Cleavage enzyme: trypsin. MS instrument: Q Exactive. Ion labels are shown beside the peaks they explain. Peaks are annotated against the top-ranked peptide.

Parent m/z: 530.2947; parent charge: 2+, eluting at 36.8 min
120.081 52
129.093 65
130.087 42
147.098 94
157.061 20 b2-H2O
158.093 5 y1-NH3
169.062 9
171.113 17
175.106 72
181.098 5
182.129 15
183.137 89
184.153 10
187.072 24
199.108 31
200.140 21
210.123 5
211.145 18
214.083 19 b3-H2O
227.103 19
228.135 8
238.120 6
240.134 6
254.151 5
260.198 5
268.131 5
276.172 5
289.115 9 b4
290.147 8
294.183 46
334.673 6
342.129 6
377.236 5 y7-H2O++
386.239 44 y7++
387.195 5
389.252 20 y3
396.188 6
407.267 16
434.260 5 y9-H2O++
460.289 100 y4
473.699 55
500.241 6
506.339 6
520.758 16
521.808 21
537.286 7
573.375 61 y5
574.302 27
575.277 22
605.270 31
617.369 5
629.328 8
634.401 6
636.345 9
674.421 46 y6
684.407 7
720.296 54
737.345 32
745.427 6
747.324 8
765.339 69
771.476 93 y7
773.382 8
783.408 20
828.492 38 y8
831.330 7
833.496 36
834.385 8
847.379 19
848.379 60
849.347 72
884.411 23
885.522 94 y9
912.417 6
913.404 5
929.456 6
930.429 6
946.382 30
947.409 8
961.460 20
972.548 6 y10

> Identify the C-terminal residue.
Arginine, written R.

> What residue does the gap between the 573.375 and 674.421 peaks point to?
Peak-to-peak difference 101.046; matches threonine (T), residue mass 101.048.

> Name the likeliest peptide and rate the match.
SSGGPTLATLR - secure

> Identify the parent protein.
D-alanyl-D-alanine carboxypeptidase (BruAb1_2011, Q57AM1), residues 267 to 277.

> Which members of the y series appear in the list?
y3, y4, y5, y6, y7, y8, y9 and y10.

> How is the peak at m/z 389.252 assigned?
What appears at m/z 389.252 is y3, namely the last 3 residues (TLR), charge 1+.

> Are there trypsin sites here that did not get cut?
Missed cleavages: none.